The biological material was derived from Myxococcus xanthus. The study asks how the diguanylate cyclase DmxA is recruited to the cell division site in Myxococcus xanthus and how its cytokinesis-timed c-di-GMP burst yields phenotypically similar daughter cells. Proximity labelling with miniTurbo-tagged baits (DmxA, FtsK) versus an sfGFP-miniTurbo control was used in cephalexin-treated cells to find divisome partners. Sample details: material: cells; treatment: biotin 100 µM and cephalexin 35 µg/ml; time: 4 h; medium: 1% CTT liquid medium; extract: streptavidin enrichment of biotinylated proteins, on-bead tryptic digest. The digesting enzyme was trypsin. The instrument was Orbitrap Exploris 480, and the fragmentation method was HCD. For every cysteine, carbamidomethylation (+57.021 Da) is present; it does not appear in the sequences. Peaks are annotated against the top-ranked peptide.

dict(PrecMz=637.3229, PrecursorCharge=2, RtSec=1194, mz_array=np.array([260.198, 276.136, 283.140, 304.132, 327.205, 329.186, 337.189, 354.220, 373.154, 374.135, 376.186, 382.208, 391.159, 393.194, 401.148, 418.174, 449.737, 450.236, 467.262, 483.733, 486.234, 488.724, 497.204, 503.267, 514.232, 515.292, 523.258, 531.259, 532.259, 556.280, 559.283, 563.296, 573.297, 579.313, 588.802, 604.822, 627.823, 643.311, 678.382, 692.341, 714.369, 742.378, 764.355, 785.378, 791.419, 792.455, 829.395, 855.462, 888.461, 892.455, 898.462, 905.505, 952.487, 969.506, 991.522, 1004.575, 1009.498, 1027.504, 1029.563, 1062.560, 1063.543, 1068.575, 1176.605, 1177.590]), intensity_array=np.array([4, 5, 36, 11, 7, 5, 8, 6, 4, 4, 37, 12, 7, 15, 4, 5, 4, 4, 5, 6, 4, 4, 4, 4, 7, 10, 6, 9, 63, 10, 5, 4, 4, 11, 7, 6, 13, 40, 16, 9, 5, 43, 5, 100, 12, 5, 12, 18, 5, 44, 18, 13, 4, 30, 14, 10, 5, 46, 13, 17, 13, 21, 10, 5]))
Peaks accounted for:
559.283  y5
785.378  y7 +PE
393.194  y7²⁺
898.462  y8 +L
449.737  y8²⁺
1027.504  y9 +E
376.186  b3 +FVE
1009.498  y9-H2O
450.236  y8²⁺ isotope
Proposed peptide: FVELPETEGPR (probable)
Modifications: none
Chemical formula: C57H88N14O19
Monoisotopic mass: 1272.6350 Da
Error: -3.0 ppm
Intensity explained: 26%
Bonds covered: 4 of 10
Organism: Myxococcus xanthus
Precursor neutral mass: 1272.631 Da
Order not shown by the fragments: F1-V2, P5-E6, T7-R11